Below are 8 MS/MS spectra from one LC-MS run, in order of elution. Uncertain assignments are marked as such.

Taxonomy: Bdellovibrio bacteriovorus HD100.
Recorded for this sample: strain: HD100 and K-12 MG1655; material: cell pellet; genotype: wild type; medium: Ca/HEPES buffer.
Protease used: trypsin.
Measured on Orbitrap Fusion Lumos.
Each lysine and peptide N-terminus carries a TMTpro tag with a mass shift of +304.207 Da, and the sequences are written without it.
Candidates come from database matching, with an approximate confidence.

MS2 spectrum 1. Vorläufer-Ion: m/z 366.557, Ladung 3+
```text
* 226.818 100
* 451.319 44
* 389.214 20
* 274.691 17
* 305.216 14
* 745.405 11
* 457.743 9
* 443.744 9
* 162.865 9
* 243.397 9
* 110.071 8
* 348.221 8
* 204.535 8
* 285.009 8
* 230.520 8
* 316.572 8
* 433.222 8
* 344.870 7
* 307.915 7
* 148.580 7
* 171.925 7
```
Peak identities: no ion series assigned
Proposed peptides: not identified
Observed mass: 1096.649 Da

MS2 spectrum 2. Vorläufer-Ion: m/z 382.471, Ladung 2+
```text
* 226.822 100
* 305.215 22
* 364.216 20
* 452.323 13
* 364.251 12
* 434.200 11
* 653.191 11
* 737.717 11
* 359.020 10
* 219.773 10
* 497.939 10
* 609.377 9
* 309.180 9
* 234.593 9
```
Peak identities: no ion series assigned
Proposed peptides: unknown
Observed mass: 762.927 Da

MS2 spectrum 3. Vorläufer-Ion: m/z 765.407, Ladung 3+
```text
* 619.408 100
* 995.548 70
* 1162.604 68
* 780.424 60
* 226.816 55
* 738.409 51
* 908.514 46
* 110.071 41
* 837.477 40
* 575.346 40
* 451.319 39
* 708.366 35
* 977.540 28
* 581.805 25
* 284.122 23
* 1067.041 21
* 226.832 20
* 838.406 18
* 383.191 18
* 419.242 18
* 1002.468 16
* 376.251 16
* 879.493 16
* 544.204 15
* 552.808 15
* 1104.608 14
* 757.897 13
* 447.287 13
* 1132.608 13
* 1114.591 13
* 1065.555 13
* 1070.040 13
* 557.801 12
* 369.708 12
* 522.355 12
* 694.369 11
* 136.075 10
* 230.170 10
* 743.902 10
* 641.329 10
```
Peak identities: no ion series assigned
Proposed peptides: unidentified
Observed mass: 2293.199 Da

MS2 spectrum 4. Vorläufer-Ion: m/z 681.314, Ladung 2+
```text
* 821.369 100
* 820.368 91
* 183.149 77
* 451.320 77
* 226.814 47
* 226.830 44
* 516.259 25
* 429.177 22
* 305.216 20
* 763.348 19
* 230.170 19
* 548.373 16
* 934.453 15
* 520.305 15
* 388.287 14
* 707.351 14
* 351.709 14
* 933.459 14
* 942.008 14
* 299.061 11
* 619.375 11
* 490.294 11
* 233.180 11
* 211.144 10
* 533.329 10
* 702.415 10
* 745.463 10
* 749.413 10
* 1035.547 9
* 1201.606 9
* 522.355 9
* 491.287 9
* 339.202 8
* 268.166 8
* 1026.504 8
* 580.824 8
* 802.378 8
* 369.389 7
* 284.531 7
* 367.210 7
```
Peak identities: no ion series assigned
Proposed peptides: no peptide assigned
Observed mass: 1360.613 Da

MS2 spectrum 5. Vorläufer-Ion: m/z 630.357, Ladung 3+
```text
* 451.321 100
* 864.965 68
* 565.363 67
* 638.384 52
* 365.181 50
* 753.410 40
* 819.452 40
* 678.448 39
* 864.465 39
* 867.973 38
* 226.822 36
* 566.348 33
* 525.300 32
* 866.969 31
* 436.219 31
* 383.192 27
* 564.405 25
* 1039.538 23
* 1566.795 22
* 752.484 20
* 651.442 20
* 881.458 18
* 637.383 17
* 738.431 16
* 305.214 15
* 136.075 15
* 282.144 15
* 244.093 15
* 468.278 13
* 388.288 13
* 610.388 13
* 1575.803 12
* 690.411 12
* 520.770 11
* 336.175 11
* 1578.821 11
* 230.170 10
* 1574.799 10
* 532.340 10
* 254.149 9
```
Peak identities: no ion series assigned
Proposed peptides: none found
Observed mass: 1888.049 Da

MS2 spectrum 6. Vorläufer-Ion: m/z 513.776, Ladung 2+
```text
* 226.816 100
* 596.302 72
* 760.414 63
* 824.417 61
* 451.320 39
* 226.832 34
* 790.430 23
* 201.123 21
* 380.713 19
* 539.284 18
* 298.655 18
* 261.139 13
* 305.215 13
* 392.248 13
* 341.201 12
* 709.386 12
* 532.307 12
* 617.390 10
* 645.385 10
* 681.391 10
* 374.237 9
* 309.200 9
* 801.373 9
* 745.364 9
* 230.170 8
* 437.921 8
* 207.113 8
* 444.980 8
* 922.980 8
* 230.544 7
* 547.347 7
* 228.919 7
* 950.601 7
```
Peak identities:
- 596.30: b_3
- 760.41: b_5-CH4SO
- 824.42: b_5
- 539.28: b_2
- 305.22: whole tag
- 392.25: b_1
- 709.39: b_4
- 532.31: b_3-CH4SO
- 681.39: a_4
Proposed peptides:
  SM[+15.9949]GIDIA - 70%
Observed mass: 1025.537 Da

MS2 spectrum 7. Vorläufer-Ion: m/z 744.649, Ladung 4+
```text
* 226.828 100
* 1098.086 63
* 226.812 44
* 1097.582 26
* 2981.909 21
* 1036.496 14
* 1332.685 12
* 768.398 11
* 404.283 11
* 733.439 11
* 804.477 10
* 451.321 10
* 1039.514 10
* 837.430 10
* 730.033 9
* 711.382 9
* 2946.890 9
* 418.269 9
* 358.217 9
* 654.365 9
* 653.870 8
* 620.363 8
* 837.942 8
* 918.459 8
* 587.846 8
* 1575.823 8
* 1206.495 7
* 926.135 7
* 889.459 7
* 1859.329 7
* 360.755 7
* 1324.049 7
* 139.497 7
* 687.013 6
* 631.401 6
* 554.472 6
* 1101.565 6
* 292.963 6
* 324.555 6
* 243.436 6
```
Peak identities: no ion series assigned
Proposed peptides: not identified
Observed mass: 2974.567 Da

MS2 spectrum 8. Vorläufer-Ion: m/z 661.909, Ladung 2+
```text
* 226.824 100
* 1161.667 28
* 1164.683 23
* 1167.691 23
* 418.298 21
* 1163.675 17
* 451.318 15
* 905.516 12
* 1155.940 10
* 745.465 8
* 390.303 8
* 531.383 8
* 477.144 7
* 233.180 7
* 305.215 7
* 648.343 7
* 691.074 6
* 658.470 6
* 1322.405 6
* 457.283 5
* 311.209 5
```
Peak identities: no ion series assigned
Proposed peptides: no confident match
Observed mass: 1321.803 Da